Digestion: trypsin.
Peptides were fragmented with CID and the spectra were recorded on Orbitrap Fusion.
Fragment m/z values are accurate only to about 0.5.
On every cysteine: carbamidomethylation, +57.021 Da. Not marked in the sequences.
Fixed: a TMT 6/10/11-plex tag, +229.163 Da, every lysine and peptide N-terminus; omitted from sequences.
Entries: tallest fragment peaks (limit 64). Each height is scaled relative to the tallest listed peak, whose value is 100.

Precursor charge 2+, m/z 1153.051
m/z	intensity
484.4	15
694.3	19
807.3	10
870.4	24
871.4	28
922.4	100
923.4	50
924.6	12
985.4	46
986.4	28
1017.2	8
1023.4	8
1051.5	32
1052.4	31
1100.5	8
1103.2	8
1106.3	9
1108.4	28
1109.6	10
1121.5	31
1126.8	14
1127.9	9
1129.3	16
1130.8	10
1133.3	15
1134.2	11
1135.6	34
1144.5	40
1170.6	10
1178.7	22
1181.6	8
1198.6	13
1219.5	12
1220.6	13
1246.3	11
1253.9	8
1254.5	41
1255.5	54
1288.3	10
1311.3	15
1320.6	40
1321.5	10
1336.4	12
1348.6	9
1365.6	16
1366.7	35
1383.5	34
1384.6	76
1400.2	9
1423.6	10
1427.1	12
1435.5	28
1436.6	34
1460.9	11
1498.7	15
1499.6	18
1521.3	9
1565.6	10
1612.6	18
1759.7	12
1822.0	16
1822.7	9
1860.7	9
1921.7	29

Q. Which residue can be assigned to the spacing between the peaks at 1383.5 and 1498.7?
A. A difference of 115.2 is observed; it matches aspartate (D), residue mass 115.0.

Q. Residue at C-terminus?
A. It is arginine (R).

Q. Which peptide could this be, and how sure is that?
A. ESTFLDEGPDDEQEVPLR
Assignment confidence: high

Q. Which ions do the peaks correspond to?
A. 922.4: b6, 923.4: b6 13C, 985.4: y8, 1254.5: y11, 1144.5: parent-H2O++, 1320.6: b10, 1383.5: y12, 1051.5: b7, 986.4: y8 13C, 1108.4: b8, 1435.5: b11, 870.4: y7, 694.3: b4, 1365.6: y12-H2O, 1498.7: y13, 807.3: b5, 1109.6: b8 13C, 1321.5: b10 13C, 1100.5: y9

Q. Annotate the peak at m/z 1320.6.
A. m/z 1320.6 is labelled b10, which refers to the first 10 residues (ESTFLDEGPD), charge 1+.

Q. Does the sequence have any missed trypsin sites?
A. None were missed.

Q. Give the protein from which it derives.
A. Microtubule-associated protein 1A (MAP1A, P78559), residues 1726 to 1743.

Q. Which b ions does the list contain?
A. b4, b5, b6, b7, b8, b10 and b11.